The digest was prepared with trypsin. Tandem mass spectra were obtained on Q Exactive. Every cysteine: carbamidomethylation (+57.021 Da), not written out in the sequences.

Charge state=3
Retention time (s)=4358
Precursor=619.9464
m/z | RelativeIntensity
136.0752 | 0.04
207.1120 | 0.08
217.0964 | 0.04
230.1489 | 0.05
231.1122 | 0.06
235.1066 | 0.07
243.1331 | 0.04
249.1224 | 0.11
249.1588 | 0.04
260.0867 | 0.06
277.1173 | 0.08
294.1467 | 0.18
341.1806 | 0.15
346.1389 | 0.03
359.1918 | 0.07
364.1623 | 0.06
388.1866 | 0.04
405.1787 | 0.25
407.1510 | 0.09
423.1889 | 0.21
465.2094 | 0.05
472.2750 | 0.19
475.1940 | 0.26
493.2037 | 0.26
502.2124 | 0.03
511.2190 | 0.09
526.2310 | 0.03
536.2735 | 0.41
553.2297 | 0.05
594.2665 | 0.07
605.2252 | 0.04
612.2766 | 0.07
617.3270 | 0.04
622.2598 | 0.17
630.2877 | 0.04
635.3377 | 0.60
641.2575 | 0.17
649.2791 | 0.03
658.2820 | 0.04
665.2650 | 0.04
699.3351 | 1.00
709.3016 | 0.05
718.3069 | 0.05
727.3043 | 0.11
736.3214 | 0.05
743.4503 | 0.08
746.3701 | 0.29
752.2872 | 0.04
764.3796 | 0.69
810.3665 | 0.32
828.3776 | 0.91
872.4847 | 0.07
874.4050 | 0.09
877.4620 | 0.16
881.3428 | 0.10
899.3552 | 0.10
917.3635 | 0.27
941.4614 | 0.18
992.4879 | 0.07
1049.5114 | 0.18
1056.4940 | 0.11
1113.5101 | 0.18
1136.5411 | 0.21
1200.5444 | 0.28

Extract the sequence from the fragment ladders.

The 3+ precursor at m/z 619.9464 corresponds to a neutral mass of 1856.817 Da.

Take water plus a proton (19.018) as the start and read the y series from the C-terminus:
y2 294.1467: +275.1289 = maybe F + Q, or K + M(+15.99); order not shown
y3 423.1889: +129.0422 = E
y4 536.2735: +113.0846 = L/I
y5 699.3351: +163.0616 = Y
y6 828.3776: +129.0425 = E
y7 941.4614: +113.0838 = L/I
y8 1056.4940: +115.0326 = D
y9 1113.5101: +57.0161 = G
y10 1200.5444: +87.0343 = S
Last y -> MH+ (whole peptide): 657.28 = a gap that this step does not resolve

b ions: N-terminus first, starting mass one proton (1.007):
b2 277.1173: +276.1100 = maybe E + F; order not shown
b4 511.2190: +234.1017 = maybe A + Y, or F + S, or H + P; order not shown
b5 658.2820: +147.0630 = F
b? 917.3635: +259.0815 = maybe C(+57.02) + V, or M + Q; order not shown

Putting the steps together: [gap 276.1100][gap 234.1017]FSGDLEYLE[gap 275.1289]. This is not a full sequence. Each L may be isoleucine.

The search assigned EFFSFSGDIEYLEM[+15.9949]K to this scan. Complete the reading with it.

EF accounts for the 276.1100 gap (calc. 276.111).
FS accounts for the 234.1017 gap (calc. 234.100).
M[+15.9949]K accounts for the 275.1289 gap (calc. 275.130).
Whole peptide: calculated 1856.818 Da, measured 1856.817.

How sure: 99%
Matched peaks: y2 (294.1467) | y3 (423.1889) | y4 (536.2735) | y5 (699.3351) | y6 (828.3776) | y7 (941.4614) | y8 (1056.4940) | y9 (1113.5101) | y10 (1200.5444) | b2 (277.1173) | b4 (511.2190) | b5 (658.2820) | b8 (917.3635) | y2-CH4SO (230.1489) | y3-CH4SO (359.1918) | y3-H2O (405.1787) | y4-CH4SO (472.2750) | y5-CH4SO (635.3377) | y6-CH4SO (764.3796) | y6-H2O (810.3665) | y7-CH4SO (877.4620) | y8-CH4SO (992.4879) | y9-CH4SO (1049.5114) | y10-CH4SO (1136.5411) | b4-H2O (493.2037) | b6-H2O (727.3043) | b8-H2O (899.3552) | a2 (249.1224) | a5 (630.2877) | internal FS-CO (207.1120) | internal FS-H2O (217.0964) | internal FS (235.1066) | internal IE (243.1331) | internal SGD (260.0867) | internal YLEM[+15.9949] (553.2297) | immonium Y (136.0752)